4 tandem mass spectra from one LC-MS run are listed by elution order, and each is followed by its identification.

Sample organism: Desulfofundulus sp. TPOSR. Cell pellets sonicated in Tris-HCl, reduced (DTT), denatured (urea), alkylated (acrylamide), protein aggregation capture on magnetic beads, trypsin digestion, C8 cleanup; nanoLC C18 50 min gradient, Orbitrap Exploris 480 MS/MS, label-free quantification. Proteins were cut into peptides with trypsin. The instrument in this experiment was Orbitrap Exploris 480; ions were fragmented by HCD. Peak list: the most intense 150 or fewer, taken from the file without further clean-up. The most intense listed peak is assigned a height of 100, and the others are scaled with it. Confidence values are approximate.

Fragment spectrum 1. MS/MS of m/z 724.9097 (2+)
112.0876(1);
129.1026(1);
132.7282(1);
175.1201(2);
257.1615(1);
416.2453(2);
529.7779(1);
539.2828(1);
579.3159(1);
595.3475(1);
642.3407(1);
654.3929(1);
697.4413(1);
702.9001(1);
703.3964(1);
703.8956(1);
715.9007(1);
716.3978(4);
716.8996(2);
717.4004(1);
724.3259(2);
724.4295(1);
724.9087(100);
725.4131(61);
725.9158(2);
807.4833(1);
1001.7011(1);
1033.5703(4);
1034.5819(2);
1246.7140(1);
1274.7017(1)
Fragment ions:
- 724.91: prec(2+)
- 725.41: prec(2+) M+1
- 1033.57: y9
- 716.40: prec-NH3(2+)
- 175.12: y1
- 416.25: b3
- 725.92: prec(2+) M+2
- 716.90: prec-NH3(2+) M+1
- 1034.58: y9 M+1
- 1274.70: b11
- 1246.71: a11
- 715.90: prec-H2O(2+)
- 807.48: y7
- 642.34: b5
- 579.32: b10-H2O(2+)
- 595.35: y10(2+)
- 717.40: prec-NH3(2+) M+2
- 257.16: y2-NH3
- 529.78: b9-H2O(2+)
- 112.09: immonium R-NH3
Candidates:
  MKRPEYVATVVR 90%
Chemical formula: C64H109N19O17S; Precursor mass error: +5.4 ppm; Matched intensity: 95%

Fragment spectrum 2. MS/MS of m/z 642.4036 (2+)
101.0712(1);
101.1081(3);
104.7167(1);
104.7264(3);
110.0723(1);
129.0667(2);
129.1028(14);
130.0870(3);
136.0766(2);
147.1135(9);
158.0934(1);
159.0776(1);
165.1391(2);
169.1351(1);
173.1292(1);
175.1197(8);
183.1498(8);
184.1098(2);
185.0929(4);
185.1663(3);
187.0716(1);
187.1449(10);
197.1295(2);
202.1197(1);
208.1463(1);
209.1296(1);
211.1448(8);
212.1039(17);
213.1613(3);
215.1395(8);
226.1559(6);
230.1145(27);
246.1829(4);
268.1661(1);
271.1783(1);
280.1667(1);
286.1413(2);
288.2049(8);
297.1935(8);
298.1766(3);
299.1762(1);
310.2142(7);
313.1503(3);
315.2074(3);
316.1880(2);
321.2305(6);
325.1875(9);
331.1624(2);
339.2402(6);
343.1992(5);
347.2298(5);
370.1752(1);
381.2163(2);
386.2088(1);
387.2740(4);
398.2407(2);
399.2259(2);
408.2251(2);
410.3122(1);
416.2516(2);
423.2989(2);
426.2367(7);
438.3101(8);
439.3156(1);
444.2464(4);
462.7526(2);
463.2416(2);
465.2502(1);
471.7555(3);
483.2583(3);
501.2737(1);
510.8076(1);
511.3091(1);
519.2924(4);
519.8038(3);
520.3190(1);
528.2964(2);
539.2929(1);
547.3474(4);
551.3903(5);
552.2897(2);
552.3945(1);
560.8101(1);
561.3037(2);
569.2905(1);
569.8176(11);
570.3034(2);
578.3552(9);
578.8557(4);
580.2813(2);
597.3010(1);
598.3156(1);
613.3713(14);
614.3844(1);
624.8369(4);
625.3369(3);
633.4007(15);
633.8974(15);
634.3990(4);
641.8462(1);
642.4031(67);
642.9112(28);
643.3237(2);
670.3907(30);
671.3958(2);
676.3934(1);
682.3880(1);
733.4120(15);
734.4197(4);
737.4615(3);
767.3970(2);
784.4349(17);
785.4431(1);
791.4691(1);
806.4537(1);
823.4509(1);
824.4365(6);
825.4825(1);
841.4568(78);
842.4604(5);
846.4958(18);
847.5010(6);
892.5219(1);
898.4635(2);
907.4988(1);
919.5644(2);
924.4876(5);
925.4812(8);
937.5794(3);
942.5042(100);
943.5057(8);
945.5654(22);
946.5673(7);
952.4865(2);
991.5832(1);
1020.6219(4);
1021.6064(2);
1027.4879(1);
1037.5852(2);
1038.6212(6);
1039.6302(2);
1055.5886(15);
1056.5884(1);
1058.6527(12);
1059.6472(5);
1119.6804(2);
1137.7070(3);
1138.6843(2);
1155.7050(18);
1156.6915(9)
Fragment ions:
- 642.40: prec(2+)
- 945.57: y9
- 846.50: y8
- 1155.71: y11
- 633.40: prec-H2O(2+)
- 733.41: y7
- 633.90: prec-H2O(2+) M+1
- 129.10: y1-H2O
- 1058.65: y10
- 147.11: y1
- 578.36: y11(2+)
- 438.31: b4
- 310.21: internal PIV
- 946.57: y9 M+1
- 339.24: b3
- 226.16: b2
- 1038.62: b10
- 321.23: b3-H2O
- 847.50: y8 M+1
- 347.23: y3
- 551.39: b5
- 1059.65: y10 M+1
- 578.86: y11(2+) M+1
- 634.40: prec-H2O(2+) M+2
- 734.42: y7 M+1
- 1020.62: b10-H2O
- 246.18: y2
- 547.35: y5
- 937.58: b9
- 130.09: y1-NH3
- 101.11: a1
- 737.46: b7
- 1119.68: b11-H2O
- 1039.63: b10 M+1
- 1138.68: y11-NH3
- 1021.61: b10-NH3
- 423.30: internal PIVI
- 919.56: b9-H2O
- 399.23: internal VIGE
- 510.81: b10-H2O(2+)
- 209.13: b2-NH3
- 552.39: b5 M+1
- 439.32: b4 M+1
- 676.39: y6
- 511.31: b10-H2O(2+) M+1
- 208.15: b2-H2O
- 410.31: a4
Candidates:
  KPIVIGESITVK 99%
Chemical formula: C59H106N14O17; Precursor mass error: +5.1 ppm; Matched intensity: 36%
Apparently also in the isolation window: GATLTGNGPEVLR (2+), giving b2 129.07, y1 175.12, b3 230.11, y2 288.20, b4 343.20, y3 387.27, b5 444.25, y5 613.37, y6 670.39, y7 784.43, y8 841.46, y9 942.50, y10 1055.59

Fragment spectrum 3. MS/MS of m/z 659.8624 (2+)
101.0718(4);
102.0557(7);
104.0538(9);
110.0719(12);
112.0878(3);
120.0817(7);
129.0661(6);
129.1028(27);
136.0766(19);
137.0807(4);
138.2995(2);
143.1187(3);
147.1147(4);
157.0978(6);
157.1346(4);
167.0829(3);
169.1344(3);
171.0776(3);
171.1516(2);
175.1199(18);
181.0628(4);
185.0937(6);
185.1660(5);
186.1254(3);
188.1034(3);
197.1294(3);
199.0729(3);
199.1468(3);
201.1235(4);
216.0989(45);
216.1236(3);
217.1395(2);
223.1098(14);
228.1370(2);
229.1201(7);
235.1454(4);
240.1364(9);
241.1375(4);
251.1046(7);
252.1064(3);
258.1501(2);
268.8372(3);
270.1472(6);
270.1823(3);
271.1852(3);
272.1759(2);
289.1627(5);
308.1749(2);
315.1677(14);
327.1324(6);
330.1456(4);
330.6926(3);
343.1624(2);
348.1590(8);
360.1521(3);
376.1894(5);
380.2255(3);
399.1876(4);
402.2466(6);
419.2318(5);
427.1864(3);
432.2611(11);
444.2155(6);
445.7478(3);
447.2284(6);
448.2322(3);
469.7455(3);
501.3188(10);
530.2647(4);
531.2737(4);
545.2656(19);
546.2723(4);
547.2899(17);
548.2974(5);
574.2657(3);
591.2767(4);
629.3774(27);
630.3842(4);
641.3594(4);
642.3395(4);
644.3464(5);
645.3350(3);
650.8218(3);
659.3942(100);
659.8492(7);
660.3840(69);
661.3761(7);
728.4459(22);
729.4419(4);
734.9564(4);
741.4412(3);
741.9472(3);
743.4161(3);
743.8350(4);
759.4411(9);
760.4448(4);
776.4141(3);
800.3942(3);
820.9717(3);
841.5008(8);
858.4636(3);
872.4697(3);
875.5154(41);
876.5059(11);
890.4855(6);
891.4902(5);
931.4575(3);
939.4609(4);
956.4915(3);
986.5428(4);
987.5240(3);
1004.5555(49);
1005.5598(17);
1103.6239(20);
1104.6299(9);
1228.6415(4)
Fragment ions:
- 1004.56: y8
- 216.10: b2
- 875.52: y7
- 629.38: y5
- 728.45: y6
- 1103.62: y9
- 175.12: y1
- 1005.56: y8 M+1
- 315.17: b3
- 501.32: y4
- 1104.63: y9 M+1
- 120.08: immonium F
- 102.06: immonium E
- 229.12: internal VE
- 402.25: y3
- 444.22: b4
- 289.16: y2
- 376.19: internal VEF
- 201.12: internal VE-CO
- 101.07: immonium Q
- 630.38: y5 M+1
- 591.28: b5
- 986.54: y8-H2O
- 427.19: b4-NH3
- 199.07: b2-NH3
- 987.52: y8-NH3
- 112.09: immonium R-NH3
- 188.10: a2
- 800.39: b7-H2O
- 343.16: internal NVE
- 228.14: internal VQ
Candidates:
  TNVEFVQVLNR 99%
Chemical formula: C58H95N17O18; Precursor mass error: +4.7 ppm; Matched intensity: 37%

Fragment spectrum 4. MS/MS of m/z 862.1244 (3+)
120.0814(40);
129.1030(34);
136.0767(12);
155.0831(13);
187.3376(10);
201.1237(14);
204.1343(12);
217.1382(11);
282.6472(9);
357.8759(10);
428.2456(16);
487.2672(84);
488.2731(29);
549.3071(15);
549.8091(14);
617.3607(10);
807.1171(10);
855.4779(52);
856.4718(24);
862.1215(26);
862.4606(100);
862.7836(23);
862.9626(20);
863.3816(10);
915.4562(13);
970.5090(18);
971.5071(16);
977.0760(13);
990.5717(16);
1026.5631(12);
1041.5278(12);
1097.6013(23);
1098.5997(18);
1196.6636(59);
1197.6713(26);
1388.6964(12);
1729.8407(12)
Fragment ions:
- 487.27: y4
- 1196.66: b11
- 855.48: y8
- 120.08: immonium F
- 129.10: y1-H2O
- 488.27: y4 M+1
- 862.12: prec(3+)
- 1197.67: b11 M+1
- 1097.60: b10
- 1098.60: b10 M+1
- 970.51: y9
- 428.25: y8(2+)
- 971.51: y9 M+1
- 549.31: b10(2+)
- 201.12: b2
- 549.81: b10(2+) M+1
- 1041.53: y10
- 204.13: y2
- 1388.70: y13
- 1026.56: b9
Candidates:
  SLVVNDREIAVFAEADPASIPWGK 90%
Chemical formula: C117H182N30O36; Precursor mass error: +7.0 ppm; Matched intensity: 63%